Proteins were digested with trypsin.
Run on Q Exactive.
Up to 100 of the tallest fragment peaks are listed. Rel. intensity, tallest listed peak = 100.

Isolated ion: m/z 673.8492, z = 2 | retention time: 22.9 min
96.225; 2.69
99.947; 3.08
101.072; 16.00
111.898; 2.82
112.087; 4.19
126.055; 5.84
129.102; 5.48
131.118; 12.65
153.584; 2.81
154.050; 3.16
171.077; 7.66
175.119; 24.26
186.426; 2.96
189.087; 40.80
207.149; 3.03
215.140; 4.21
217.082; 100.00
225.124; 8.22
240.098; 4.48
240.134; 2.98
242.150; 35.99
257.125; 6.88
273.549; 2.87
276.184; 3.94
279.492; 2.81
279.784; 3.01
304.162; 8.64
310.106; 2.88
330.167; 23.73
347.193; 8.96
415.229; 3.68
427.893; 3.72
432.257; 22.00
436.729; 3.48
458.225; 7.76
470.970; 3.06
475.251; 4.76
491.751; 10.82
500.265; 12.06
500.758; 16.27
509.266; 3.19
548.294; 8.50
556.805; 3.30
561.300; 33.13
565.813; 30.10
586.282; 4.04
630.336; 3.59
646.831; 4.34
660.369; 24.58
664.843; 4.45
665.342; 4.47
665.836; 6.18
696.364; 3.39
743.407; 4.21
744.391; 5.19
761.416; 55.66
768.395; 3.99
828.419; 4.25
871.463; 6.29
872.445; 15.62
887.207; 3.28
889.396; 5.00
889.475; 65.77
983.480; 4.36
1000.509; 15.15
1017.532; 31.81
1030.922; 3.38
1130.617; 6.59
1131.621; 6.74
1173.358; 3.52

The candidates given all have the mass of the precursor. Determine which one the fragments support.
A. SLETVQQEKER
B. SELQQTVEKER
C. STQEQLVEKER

B

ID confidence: 99%
Peaks accounted for: 175.119 y1 +R; 304.162 y2 +E; 432.257 y3 +K; 561.300 y4 +E; 660.369 y5 +V; 761.416 y6 +T; 889.475 y7 +Q; 1017.532 y8 +Q; 509.266 y8++; 1130.617 y9 +L; 565.813 y9++; 630.336 y10++ +E; 217.082 b2 +SE; 330.167 b3 +L; 458.225 b4 +Q; 586.282 b5 +Q; 415.229 y3-NH3; 743.407 y6-H2O; 744.391 y6-NH3; 871.463 y7-H2O; 872.445 y7-NH3; 436.729 y7-NH3++; 1000.509 y8-NH3; 500.265 y8-H2O++; 500.758 y8-NH3++; 556.805 y9-H2O++; 768.395 b7-H2O; 189.087 a2; 664.843 parent-H2O++; 665.342 parent-NH3++; 242.150 int(LQ); 257.125 int(QQ); 101.072 Imm-Q; 112.087 Imm-R-NH3; 1131.621 y9 13C